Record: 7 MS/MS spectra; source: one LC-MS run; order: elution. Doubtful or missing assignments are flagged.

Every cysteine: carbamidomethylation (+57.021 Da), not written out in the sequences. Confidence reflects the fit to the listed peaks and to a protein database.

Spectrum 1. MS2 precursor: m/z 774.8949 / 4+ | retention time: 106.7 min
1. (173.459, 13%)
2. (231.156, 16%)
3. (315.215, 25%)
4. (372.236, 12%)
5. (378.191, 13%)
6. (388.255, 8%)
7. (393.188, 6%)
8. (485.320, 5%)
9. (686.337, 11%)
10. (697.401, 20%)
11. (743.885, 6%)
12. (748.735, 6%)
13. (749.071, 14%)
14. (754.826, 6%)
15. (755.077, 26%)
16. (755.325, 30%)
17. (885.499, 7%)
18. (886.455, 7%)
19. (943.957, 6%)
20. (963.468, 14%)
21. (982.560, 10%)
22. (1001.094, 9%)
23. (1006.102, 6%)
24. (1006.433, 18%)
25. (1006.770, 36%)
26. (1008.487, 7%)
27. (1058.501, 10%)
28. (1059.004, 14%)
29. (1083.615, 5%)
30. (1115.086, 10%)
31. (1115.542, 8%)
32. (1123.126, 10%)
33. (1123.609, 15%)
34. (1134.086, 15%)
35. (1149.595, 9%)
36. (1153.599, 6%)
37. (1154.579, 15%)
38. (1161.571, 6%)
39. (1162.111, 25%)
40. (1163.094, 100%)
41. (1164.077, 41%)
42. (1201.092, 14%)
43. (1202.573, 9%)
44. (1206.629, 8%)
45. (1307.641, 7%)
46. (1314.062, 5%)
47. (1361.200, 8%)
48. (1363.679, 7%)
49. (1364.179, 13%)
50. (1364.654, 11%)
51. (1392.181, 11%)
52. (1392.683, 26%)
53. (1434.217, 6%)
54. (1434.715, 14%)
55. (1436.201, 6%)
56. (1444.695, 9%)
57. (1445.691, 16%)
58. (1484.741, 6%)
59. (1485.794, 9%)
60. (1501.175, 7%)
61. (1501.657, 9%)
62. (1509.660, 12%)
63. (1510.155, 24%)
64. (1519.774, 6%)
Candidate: GRM[Oxidation]GPPGRESVSLAGTPSDETLATDPLGLAK 90%
Calculated mass: 3095.5557 Da; Precursor error: -1.7 ppm; From protein: Liprin-alpha-3 (Ppfia3, P60469)
Interpreted peaks:
1. (173.459, 13%) = n/a
2. (231.156, 16%) = c_2
3. (315.215, 25%) = z_3
4. (372.236, 12%) = z_4
5. (378.191, 13%) = c_3
6. (388.255, 8%) = y_4
7. (393.188, 6%) = n/a
8. (485.320, 5%) = z_5
9. (686.337, 11%) = c_7
10. (697.401, 20%) = z_7
11. (743.885, 6%) = n/a
12. (748.735, 6%) = n/a
13. (749.071, 14%) = n/a
14. (754.826, 6%) = n/a
15. (755.077, 26%) = n/a
16. (755.325, 30%) = n/a
17. (885.499, 7%) = y_9
18. (886.455, 7%) = n/a
19. (943.957, 6%) = n/a
20. (963.468, 14%) = n/a
21. (982.560, 10%) = z_10
22. (1001.094, 9%) = n/a
23. (1006.102, 6%) = n/a
24. (1006.433, 18%) = n/a
25. (1006.770, 36%) = n/a
26. (1008.487, 7%) = n/a
27. (1058.501, 10%) = n/a
28. (1059.004, 14%) = n/a
29. (1083.615, 5%) = z_11
30. (1115.086, 10%) = n/a
31. (1115.542, 8%) = n/a
32. (1123.126, 10%) = n/a
33. (1123.609, 15%) = n/a
34. (1134.086, 15%) = n/a
35. (1149.595, 9%) = n/a
36. (1153.599, 6%) = n/a
37. (1154.579, 15%) = n/a
38. (1161.571, 6%) = n/a
39. (1162.111, 25%) = n/a
40. (1163.094, 100%) = n/a
41. (1164.077, 41%) = n/a
42. (1201.092, 14%) = c_24^2+
43. (1202.573, 9%) = n/a
44. (1206.629, 8%) = z_24^2+
45. (1307.641, 7%) = n/a
46. (1314.062, 5%) = n/a
47. (1361.200, 8%) = n/a
48. (1363.679, 7%) = c_27^2+
49. (1364.179, 13%) = c_27^2+ M+1
50. (1364.654, 11%) = n/a
51. (1392.181, 11%) = c_28^2+
52. (1392.683, 26%) = c_28^2+ M+1
53. (1434.217, 6%) = z_29^2+
54. (1434.715, 14%) = z_29^2+ M+1
55. (1436.201, 6%) = n/a
56. (1444.695, 9%) = n/a
57. (1445.691, 16%) = n/a
58. (1484.741, 6%) = c_15-H
59. (1485.794, 9%) = n/a
60. (1501.175, 7%) = n/a
61. (1501.657, 9%) = n/a
62. (1509.660, 12%) = n/a
63. (1510.155, 24%) = n/a
64. (1519.774, 6%) = n/a

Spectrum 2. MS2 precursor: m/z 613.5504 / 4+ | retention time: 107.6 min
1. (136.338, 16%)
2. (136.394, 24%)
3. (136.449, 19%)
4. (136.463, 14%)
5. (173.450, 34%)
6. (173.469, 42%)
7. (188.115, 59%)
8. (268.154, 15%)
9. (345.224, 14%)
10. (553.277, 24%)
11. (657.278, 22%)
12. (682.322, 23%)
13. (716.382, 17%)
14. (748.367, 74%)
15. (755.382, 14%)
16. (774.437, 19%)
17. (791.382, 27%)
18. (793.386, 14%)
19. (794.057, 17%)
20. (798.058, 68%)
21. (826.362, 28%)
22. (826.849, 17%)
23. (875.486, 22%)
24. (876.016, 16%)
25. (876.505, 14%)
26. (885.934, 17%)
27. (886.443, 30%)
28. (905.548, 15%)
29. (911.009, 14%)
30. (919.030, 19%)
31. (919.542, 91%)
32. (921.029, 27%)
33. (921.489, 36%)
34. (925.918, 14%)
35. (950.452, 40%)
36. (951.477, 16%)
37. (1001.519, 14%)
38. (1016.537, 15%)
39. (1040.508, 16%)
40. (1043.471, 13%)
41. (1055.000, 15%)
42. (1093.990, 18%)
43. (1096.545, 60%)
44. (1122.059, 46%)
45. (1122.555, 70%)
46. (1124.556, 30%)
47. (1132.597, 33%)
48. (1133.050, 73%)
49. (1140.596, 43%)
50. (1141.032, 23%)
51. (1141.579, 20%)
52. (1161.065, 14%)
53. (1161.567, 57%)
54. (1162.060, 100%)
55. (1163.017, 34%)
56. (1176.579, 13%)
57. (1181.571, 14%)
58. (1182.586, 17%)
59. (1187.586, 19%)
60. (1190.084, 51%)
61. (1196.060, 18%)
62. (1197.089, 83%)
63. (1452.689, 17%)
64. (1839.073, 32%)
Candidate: GMALYEEEQVERIGDIEERGK 90%
Calculated mass: 2450.1748 Da; Precursor error: -0.9 ppm; From protein: Rabphilin-3A (Rph3a, P47708)
Interpreted peaks:
1. (136.338, 16%) = n/a
2. (136.394, 24%) = n/a
3. (136.449, 19%) = n/a
4. (136.463, 14%) = n/a
5. (173.450, 34%) = n/a
6. (173.469, 42%) = n/a
7. (188.115, 59%) = z_2
8. (268.154, 15%) = n/a
9. (345.224, 14%) = z_3+H
10. (553.277, 24%) = c_5
11. (657.278, 22%) = n/a
12. (682.322, 23%) = c_6
13. (716.382, 17%) = n/a
14. (748.367, 74%) = n/a
15. (755.382, 14%) = n/a
16. (774.437, 19%) = n/a
17. (791.382, 27%) = n/a
18. (793.386, 14%) = z_20^3+
19. (794.057, 17%) = n/a
20. (798.058, 68%) = n/a
21. (826.362, 28%) = n/a
22. (826.849, 17%) = n/a
23. (875.486, 22%) = n/a
24. (876.016, 16%) = n/a
25. (876.505, 14%) = n/a
26. (885.934, 17%) = z_15^2+
27. (886.443, 30%) = z_15^2+ M+1
28. (905.548, 15%) = n/a
29. (911.009, 14%) = n/a
30. (919.030, 19%) = n/a
31. (919.542, 91%) = n/a
32. (921.029, 27%) = n/a
33. (921.489, 36%) = n/a
34. (925.918, 14%) = n/a
35. (950.452, 40%) = z_16^2+
36. (951.477, 16%) = n/a
37. (1001.519, 14%) = z_9+H
38. (1016.537, 15%) = y_9
39. (1040.508, 16%) = n/a
40. (1043.471, 13%) = n/a
41. (1055.000, 15%) = c_18^2+
42. (1093.990, 18%) = n/a
43. (1096.545, 60%) = n/a
44. (1122.059, 46%) = n/a
45. (1122.555, 70%) = n/a
46. (1124.556, 30%) = n/a
47. (1132.597, 33%) = n/a
48. (1133.050, 73%) = c_19^2+
49. (1140.596, 43%) = n/a
50. (1141.032, 23%) = n/a
51. (1141.579, 20%) = n/a
52. (1161.065, 14%) = n/a
53. (1161.567, 57%) = c_20^2+
54. (1162.060, 100%) = c_20^2+ M+1
55. (1163.017, 34%) = n/a
56. (1176.579, 13%) = n/a
57. (1181.571, 14%) = n/a
58. (1182.586, 17%) = n/a
59. (1187.586, 19%) = n/a
60. (1190.084, 51%) = n/a
61. (1196.060, 18%) = n/a
62. (1197.089, 83%) = n/a
63. (1452.689, 17%) = c_12
64. (1839.073, 32%) = n/a

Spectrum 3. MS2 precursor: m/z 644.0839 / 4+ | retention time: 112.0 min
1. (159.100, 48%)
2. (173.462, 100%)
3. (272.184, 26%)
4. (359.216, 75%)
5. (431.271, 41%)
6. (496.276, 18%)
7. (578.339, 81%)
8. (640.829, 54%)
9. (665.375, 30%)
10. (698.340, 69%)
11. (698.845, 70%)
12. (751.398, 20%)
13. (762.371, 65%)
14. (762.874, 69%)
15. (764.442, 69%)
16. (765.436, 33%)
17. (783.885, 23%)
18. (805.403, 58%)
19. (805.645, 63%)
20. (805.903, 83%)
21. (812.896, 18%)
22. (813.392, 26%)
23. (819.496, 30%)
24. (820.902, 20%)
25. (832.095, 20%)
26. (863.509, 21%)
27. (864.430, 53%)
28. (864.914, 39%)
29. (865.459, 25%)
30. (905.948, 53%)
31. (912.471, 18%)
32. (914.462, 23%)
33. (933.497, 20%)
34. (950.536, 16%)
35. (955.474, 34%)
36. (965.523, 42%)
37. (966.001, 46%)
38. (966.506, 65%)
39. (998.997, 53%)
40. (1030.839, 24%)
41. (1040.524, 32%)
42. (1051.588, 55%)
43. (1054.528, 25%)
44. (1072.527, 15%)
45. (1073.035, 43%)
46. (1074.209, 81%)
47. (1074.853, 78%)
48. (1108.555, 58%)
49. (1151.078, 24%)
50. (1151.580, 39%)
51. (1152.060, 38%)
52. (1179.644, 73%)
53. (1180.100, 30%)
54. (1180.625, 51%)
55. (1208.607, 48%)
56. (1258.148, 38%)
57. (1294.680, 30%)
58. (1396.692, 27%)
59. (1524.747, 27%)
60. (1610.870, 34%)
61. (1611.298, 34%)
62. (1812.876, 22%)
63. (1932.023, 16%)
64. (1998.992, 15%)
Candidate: TVGRFSVVSTQDEWTLASPHSLR 99%
Calculated mass: 2572.3034 Da; Precursor error: +1.2 ppm; From protein: Serine/threonine-protein kinase WNK2 (Wnk2, Q3UH66)
Interpreted peaks:
1. (159.100, 48%) = z_1
2. (173.462, 100%) = n/a
3. (272.184, 26%) = z_2
4. (359.216, 75%) = z_3
5. (431.271, 41%) = c_4
6. (496.276, 18%) = z_4
7. (578.339, 81%) = c_5
8. (640.829, 54%) = z_11^2+
9. (665.375, 30%) = c_6
10. (698.340, 69%) = z_12^2+
11. (698.845, 70%) = z_12^2+ M+1
12. (751.398, 20%) = z_7
13. (762.371, 65%) = z_13^2+
14. (762.874, 69%) = z_13^2+ M+1
15. (764.442, 69%) = c_7
16. (765.436, 33%) = n/a
17. (783.885, 23%) = n/a
18. (805.403, 58%) = c_14^2+
19. (805.645, 63%) = n/a
20. (805.903, 83%) = c_14^2+ M+1
21. (812.896, 18%) = z_14^2+
22. (813.392, 26%) = z_14^2+ M+1
23. (819.496, 30%) = n/a
24. (820.902, 20%) = n/a
25. (832.095, 20%) = n/a
26. (863.509, 21%) = c_8
27. (864.430, 53%) = n/a
28. (864.914, 39%) = n/a
29. (865.459, 25%) = n/a
30. (905.948, 53%) = z_16^2+
31. (912.471, 18%) = c_16^2+
32. (914.462, 23%) = n/a
33. (933.497, 20%) = n/a
34. (950.536, 16%) = c_9
35. (955.474, 34%) = z_17^2+
36. (965.523, 42%) = z_9
37. (966.001, 46%) = n/a
38. (966.506, 65%) = n/a
39. (998.997, 53%) = z_18^2+
40. (1030.839, 24%) = n/a
41. (1040.524, 32%) = n/a
42. (1051.588, 55%) = c_10
43. (1054.528, 25%) = n/a
44. (1072.527, 15%) = z_19^2+
45. (1073.035, 43%) = n/a
46. (1074.209, 81%) = n/a
47. (1074.853, 78%) = n/a
48. (1108.555, 58%) = c_20^2+
49. (1151.078, 24%) = n/a
50. (1151.580, 39%) = n/a
51. (1152.060, 38%) = c_21^2+
52. (1179.644, 73%) = c_11
53. (1180.100, 30%) = n/a
54. (1180.625, 51%) = n/a
55. (1208.607, 48%) = c_22^2+
56. (1258.148, 38%) = n/a
57. (1294.680, 30%) = c_12
58. (1396.692, 27%) = z_12+H
59. (1524.747, 27%) = z_13+H
60. (1610.870, 34%) = n/a
61. (1611.298, 34%) = n/a
62. (1812.876, 22%) = n/a
63. (1932.023, 16%) = n/a
64. (1998.992, 15%) = n/a

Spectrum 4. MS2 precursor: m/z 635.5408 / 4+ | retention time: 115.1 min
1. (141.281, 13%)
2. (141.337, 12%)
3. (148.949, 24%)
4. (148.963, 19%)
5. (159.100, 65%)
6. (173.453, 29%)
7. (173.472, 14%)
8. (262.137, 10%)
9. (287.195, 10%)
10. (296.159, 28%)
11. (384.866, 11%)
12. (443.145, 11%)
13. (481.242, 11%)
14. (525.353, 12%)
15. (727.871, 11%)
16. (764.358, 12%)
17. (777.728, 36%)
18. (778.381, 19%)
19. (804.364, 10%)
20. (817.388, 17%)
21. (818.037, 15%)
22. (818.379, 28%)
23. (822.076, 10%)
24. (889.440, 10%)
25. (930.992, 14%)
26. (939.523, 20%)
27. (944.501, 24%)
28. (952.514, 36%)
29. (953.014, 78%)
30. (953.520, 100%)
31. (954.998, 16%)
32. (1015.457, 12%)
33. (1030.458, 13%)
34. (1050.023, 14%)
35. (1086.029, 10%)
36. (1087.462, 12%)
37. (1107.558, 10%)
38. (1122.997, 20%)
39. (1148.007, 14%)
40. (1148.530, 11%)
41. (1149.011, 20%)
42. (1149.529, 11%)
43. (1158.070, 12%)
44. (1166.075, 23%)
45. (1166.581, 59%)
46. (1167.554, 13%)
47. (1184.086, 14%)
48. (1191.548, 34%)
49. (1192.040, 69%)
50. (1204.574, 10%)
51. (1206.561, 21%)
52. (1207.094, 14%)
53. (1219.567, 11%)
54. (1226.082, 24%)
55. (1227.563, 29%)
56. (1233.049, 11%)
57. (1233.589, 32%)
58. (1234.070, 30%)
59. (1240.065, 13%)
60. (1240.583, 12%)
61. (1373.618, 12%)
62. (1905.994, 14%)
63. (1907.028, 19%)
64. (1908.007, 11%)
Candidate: AASSFIPYCSMAQAQLCFHGHR 60%
Interpreted peaks:
1. (141.281, 13%) = n/a
2. (141.337, 12%) = n/a
3. (148.949, 24%) = n/a
4. (148.963, 19%) = n/a
5. (159.100, 65%) = z_1
6. (173.453, 29%) = n/a
7. (173.472, 14%) = n/a
8. (262.137, 10%) = n/a
9. (287.195, 10%) = n/a
10. (296.159, 28%) = z_2
11. (384.866, 11%) = n/a
12. (443.145, 11%) = n/a
13. (481.242, 11%) = c_5
14. (525.353, 12%) = n/a
15. (727.871, 11%) = n/a
16. (764.358, 12%) = n/a
17. (777.728, 36%) = n/a
18. (778.381, 19%) = n/a
19. (804.364, 10%) = n/a
20. (817.388, 17%) = n/a
21. (818.037, 15%) = z_21^3+
22. (818.379, 28%) = z_21^3+ M+1
23. (822.076, 10%) = n/a
24. (889.440, 10%) = n/a
25. (930.992, 14%) = n/a
26. (939.523, 20%) = n/a
27. (944.501, 24%) = n/a
28. (952.514, 36%) = n/a
29. (953.014, 78%) = n/a
30. (953.520, 100%) = n/a
31. (954.998, 16%) = n/a
32. (1015.457, 12%) = n/a
33. (1030.458, 13%) = z_17^2+
34. (1050.023, 14%) = n/a
35. (1086.029, 10%) = n/a
36. (1087.462, 12%) = n/a
37. (1107.558, 10%) = n/a
38. (1122.997, 20%) = c_20^2+
39. (1148.007, 14%) = n/a
40. (1148.530, 11%) = n/a
41. (1149.011, 20%) = n/a
42. (1149.529, 11%) = n/a
43. (1158.070, 12%) = n/a
44. (1166.075, 23%) = n/a
45. (1166.581, 59%) = n/a
46. (1167.554, 13%) = n/a
47. (1184.086, 14%) = n/a
48. (1191.548, 34%) = c_21^2+
49. (1192.040, 69%) = c_21^2+ M+1
50. (1204.574, 10%) = n/a
51. (1206.561, 21%) = n/a
52. (1207.094, 14%) = n/a
53. (1219.567, 11%) = n/a
54. (1226.082, 24%) = n/a
55. (1227.563, 29%) = n/a
56. (1233.049, 11%) = n/a
57. (1233.589, 32%) = n/a
58. (1234.070, 30%) = n/a
59. (1240.065, 13%) = n/a
60. (1240.583, 12%) = n/a
61. (1373.618, 12%) = n/a
62. (1905.994, 14%) = n/a
63. (1907.028, 19%) = n/a
64. (1908.007, 11%) = n/a

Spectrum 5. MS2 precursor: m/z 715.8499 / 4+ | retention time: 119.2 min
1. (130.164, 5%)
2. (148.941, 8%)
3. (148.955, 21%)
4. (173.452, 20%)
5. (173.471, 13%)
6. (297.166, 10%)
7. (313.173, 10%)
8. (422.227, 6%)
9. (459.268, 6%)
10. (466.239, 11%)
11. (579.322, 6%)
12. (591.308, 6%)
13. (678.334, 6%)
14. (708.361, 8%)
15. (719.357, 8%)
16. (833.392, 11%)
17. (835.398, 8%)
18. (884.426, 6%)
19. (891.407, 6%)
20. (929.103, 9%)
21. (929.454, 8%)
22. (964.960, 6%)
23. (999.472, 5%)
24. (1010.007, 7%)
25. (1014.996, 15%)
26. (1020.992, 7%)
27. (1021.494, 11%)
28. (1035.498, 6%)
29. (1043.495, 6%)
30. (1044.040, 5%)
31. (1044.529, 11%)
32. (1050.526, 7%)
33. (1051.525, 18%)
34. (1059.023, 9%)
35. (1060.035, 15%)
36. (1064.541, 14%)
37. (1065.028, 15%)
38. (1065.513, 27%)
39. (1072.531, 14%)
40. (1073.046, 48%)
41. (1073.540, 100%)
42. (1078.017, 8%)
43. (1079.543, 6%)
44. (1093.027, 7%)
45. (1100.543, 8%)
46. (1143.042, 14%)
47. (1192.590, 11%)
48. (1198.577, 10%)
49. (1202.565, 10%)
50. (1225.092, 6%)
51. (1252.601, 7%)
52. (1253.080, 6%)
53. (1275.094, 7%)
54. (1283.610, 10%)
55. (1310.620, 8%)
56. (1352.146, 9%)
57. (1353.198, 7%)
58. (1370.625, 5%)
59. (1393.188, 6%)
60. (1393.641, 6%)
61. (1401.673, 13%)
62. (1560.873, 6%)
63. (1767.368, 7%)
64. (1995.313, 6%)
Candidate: YERLEEQLNDLTELHQNEMTNLK 90%
Calculated mass: 2859.3709 Da; Precursor error: -0.1 ppm; From protein: Transmembrane and coiled-coil domains protein 2 (Tmcc2, Q80W04)
Interpreted peaks:
1. (130.164, 5%) = n/a
2. (148.941, 8%) = n/a
3. (148.955, 21%) = n/a
4. (173.452, 20%) = n/a
5. (173.471, 13%) = n/a
6. (297.166, 10%) = n/a
7. (313.173, 10%) = n/a
8. (422.227, 6%) = n/a
9. (459.268, 6%) = z_4
10. (466.239, 11%) = c_3
11. (579.322, 6%) = c_4
12. (591.308, 6%) = n/a
13. (678.334, 6%) = n/a
14. (708.361, 8%) = c_5
15. (719.357, 8%) = z_6
16. (833.392, 11%) = z_7
17. (835.398, 8%) = z_14^2+
18. (884.426, 6%) = n/a
19. (891.407, 6%) = n/a
20. (929.103, 9%) = n/a
21. (929.454, 8%) = n/a
22. (964.960, 6%) = n/a
23. (999.472, 5%) = n/a
24. (1010.007, 7%) = n/a
25. (1014.996, 15%) = c_16^2+
26. (1020.992, 7%) = n/a
27. (1021.494, 11%) = n/a
28. (1035.498, 6%) = n/a
29. (1043.495, 6%) = n/a
30. (1044.040, 5%) = n/a
31. (1044.529, 11%) = n/a
32. (1050.526, 7%) = n/a
33. (1051.525, 18%) = n/a
34. (1059.023, 9%) = n/a
35. (1060.035, 15%) = n/a
36. (1064.541, 14%) = n/a
37. (1065.028, 15%) = n/a
38. (1065.513, 27%) = n/a
39. (1072.531, 14%) = n/a
40. (1073.046, 48%) = n/a
41. (1073.540, 100%) = n/a
42. (1078.017, 8%) = n/a
43. (1079.543, 6%) = n/a
44. (1093.027, 7%) = n/a
45. (1100.543, 8%) = n/a
46. (1143.042, 14%) = n/a
47. (1192.590, 11%) = c_9
48. (1198.577, 10%) = z_20^2+
49. (1202.565, 10%) = n/a
50. (1225.092, 6%) = n/a
51. (1252.601, 7%) = c_20^2+
52. (1253.080, 6%) = n/a
53. (1275.094, 7%) = n/a
54. (1283.610, 10%) = n/a
55. (1310.620, 8%) = n/a
56. (1352.146, 9%) = n/a
57. (1353.198, 7%) = n/a
58. (1370.625, 5%) = n/a
59. (1393.188, 6%) = n/a
60. (1393.641, 6%) = n/a
61. (1401.673, 13%) = n/a
62. (1560.873, 6%) = n/a
63. (1767.368, 7%) = n/a
64. (1995.313, 6%) = n/a

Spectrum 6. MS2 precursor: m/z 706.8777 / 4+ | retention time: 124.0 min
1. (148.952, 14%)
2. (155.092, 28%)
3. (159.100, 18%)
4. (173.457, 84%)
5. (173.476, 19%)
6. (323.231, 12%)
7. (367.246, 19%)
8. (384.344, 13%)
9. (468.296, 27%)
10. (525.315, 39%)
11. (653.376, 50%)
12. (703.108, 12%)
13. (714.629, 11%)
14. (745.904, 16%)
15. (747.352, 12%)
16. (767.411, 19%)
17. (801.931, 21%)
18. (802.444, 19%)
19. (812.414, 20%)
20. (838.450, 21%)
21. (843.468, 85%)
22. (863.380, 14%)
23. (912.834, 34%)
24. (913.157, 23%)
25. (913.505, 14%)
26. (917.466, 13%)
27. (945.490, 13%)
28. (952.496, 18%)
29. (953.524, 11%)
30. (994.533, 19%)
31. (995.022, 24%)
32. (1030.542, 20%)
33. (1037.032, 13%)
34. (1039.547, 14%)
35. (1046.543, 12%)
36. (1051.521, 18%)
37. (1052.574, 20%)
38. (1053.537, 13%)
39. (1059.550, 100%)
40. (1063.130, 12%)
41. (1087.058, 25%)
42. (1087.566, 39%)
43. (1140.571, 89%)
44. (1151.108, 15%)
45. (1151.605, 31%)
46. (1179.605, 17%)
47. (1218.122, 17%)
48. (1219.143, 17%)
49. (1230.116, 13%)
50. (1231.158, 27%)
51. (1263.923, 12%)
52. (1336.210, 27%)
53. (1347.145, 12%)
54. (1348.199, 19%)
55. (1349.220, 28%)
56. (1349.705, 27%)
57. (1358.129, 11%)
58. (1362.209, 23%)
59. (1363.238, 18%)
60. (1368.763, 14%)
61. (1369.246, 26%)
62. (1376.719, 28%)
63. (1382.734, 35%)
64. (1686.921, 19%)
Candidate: HLVTGQNANSTVPAVQNLLFLCGSRK 90%
Calculated mass: 2823.4814 Da; Precursor error: +0.1 ppm; From protein: Glutamine amidotransferase-like class 1 domain-containing protein 1 (Gatd1, Q8BFQ8)
Interpreted peaks:
1. (148.952, 14%) = n/a
2. (155.092, 28%) = c_1
3. (159.100, 18%) = n/a
4. (173.457, 84%) = n/a
5. (173.476, 19%) = n/a
6. (323.231, 12%) = n/a
7. (367.246, 19%) = c_3
8. (384.344, 13%) = n/a
9. (468.296, 27%) = c_4
10. (525.315, 39%) = c_5
11. (653.376, 50%) = c_6
12. (703.108, 12%) = n/a
13. (714.629, 11%) = n/a
14. (745.904, 16%) = n/a
15. (747.352, 12%) = n/a
16. (767.411, 19%) = c_7
17. (801.931, 21%) = n/a
18. (802.444, 19%) = n/a
19. (812.414, 20%) = n/a
20. (838.450, 21%) = c_8
21. (843.468, 85%) = z_15^2+
22. (863.380, 14%) = n/a
23. (912.834, 34%) = n/a
24. (913.157, 23%) = n/a
25. (913.505, 14%) = n/a
26. (917.466, 13%) = n/a
27. (945.490, 13%) = n/a
28. (952.496, 18%) = c_9
29. (953.524, 11%) = n/a
30. (994.533, 19%) = z_18^2+
31. (995.022, 24%) = n/a
32. (1030.542, 20%) = n/a
33. (1037.032, 13%) = n/a
34. (1039.547, 14%) = c_10
35. (1046.543, 12%) = n/a
36. (1051.521, 18%) = n/a
37. (1052.574, 20%) = n/a
38. (1053.537, 13%) = n/a
39. (1059.550, 100%) = n/a
40. (1063.130, 12%) = n/a
41. (1087.058, 25%) = z_20^2+
42. (1087.566, 39%) = z_20^2+ M+1
43. (1140.571, 89%) = c_11
44. (1151.108, 15%) = z_21^2+
45. (1151.605, 31%) = z_21^2+ M+1
46. (1179.605, 17%) = z_22^2+
47. (1218.122, 17%) = n/a
48. (1219.143, 17%) = n/a
49. (1230.116, 13%) = z_23^2+
50. (1231.158, 27%) = n/a
51. (1263.923, 12%) = n/a
52. (1336.210, 27%) = z_25^2+
53. (1347.145, 12%) = n/a
54. (1348.199, 19%) = c_25^2+
55. (1349.220, 28%) = n/a
56. (1349.705, 27%) = n/a
57. (1358.129, 11%) = n/a
58. (1362.209, 23%) = n/a
59. (1363.238, 18%) = n/a
60. (1368.763, 14%) = n/a
61. (1369.246, 26%) = n/a
62. (1376.719, 28%) = n/a
63. (1382.734, 35%) = n/a
64. (1686.921, 19%) = n/a

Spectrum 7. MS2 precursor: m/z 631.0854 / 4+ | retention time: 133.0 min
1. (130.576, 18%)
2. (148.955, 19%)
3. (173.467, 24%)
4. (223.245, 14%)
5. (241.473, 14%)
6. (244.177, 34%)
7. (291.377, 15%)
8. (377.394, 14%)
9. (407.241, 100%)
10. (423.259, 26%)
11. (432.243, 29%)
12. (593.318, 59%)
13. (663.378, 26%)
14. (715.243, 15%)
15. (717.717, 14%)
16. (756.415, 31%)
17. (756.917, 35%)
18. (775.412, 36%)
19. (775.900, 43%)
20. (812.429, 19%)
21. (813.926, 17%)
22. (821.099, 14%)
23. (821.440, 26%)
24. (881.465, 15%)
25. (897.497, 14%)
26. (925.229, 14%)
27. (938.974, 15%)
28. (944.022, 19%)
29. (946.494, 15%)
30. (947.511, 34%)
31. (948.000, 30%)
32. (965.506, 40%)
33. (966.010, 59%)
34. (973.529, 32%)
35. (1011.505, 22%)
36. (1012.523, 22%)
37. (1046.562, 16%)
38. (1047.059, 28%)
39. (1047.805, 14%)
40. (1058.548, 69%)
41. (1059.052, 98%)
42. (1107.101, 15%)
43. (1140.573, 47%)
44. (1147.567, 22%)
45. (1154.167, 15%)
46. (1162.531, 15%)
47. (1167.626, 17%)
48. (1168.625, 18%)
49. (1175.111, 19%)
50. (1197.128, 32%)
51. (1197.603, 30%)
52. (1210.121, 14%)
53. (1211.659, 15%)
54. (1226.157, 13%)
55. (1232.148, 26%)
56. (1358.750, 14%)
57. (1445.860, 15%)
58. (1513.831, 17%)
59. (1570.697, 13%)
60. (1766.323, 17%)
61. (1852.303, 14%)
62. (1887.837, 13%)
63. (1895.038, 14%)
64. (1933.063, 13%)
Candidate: ATLENVTNLRPVGEDFRWYLK 90%
Calculated mass: 2520.3125 Da; Precursor error: -0.0 ppm; From protein: CXXC motif containing zinc binding protein (Czib, Q8BHG2)
Interpreted peaks:
1. (130.576, 18%) = n/a
2. (148.955, 19%) = n/a
3. (173.467, 24%) = n/a
4. (223.245, 14%) = n/a
5. (241.473, 14%) = n/a
6. (244.177, 34%) = z_2
7. (291.377, 15%) = n/a
8. (377.394, 14%) = n/a
9. (407.241, 100%) = z_3
10. (423.259, 26%) = y_3
11. (432.243, 29%) = c_4
12. (593.318, 59%) = z_4
13. (663.378, 26%) = c_12^2+
14. (715.243, 15%) = n/a
15. (717.717, 14%) = n/a
16. (756.415, 31%) = c_14^2+
17. (756.917, 35%) = c_14^2+ M+1
18. (775.412, 36%) = z_12^2+
19. (775.900, 43%) = n/a
20. (812.429, 19%) = n/a
21. (813.926, 17%) = c_15^2+
22. (821.099, 14%) = n/a
23. (821.440, 26%) = n/a
24. (881.465, 15%) = n/a
25. (897.497, 14%) = z_6+H
26. (925.229, 14%) = n/a
27. (938.974, 15%) = n/a
28. (944.022, 19%) = n/a
29. (946.494, 15%) = n/a
30. (947.511, 34%) = n/a
31. (948.000, 30%) = n/a
32. (965.506, 40%) = c_17^2+
33. (966.010, 59%) = c_17^2+ M+1
34. (973.529, 32%) = c_9
35. (1011.505, 22%) = z_7
36. (1012.523, 22%) = z_7+H
37. (1046.562, 16%) = n/a
38. (1047.059, 28%) = n/a
39. (1047.805, 14%) = n/a
40. (1058.548, 69%) = c_18^2+
41. (1059.052, 98%) = c_18^2+ M+1
42. (1107.101, 15%) = n/a
43. (1140.573, 47%) = z_8
44. (1147.567, 22%) = n/a
45. (1154.167, 15%) = n/a
46. (1162.531, 15%) = n/a
47. (1167.626, 17%) = n/a
48. (1168.625, 18%) = n/a
49. (1175.111, 19%) = n/a
50. (1197.128, 32%) = n/a
51. (1197.603, 30%) = n/a
52. (1210.121, 14%) = n/a
53. (1211.659, 15%) = n/a
54. (1226.157, 13%) = n/a
55. (1232.148, 26%) = n/a
56. (1358.750, 14%) = n/a
57. (1445.860, 15%) = n/a
58. (1513.831, 17%) = n/a
59. (1570.697, 13%) = n/a
60. (1766.323, 17%) = n/a
61. (1852.303, 14%) = n/a
62. (1887.837, 13%) = n/a
63. (1895.038, 14%) = n/a
64. (1933.063, 13%) = n/a

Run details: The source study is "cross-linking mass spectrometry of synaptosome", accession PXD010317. Source organism: Mus musculus. Cross-linking mass spectrometry with the MS-cleavable cross-linker DSSO was used to map protein-protein interactions and complex architecture in synaptosome and microsome fractions from mouse hippocampus and cerebellum. Each preparation was fractionated by strong cation exchange and the later, higher-charged fractions were analysed by LC-MS. Sample conditions: run type: fraction series; strain: C57BL/6; material: hippocampus; extract: synaptosome fraction; treatment: DSSO cross-linking; fraction: SCX fraction 18. Enzyme: trypsin. Run on LTQ Orbitrap Elite, fragmented with ETD.